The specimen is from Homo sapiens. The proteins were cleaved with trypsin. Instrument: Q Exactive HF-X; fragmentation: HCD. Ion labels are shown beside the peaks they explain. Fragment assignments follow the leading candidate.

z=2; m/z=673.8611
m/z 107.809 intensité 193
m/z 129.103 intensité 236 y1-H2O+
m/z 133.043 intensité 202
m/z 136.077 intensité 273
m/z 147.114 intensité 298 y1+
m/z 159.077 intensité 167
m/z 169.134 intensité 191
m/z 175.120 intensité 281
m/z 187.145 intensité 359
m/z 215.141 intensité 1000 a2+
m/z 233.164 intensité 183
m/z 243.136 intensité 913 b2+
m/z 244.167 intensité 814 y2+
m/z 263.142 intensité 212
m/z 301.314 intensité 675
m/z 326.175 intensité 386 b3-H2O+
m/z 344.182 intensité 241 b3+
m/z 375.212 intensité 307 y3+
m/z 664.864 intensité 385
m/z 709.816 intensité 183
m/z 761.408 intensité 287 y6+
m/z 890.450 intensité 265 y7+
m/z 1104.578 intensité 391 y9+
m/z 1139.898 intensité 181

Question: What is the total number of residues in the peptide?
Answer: Its length is 11 residues.

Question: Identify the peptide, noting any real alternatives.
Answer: LETLETWVMPK
Chance of being right: 99%

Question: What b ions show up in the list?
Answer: b2 and b3.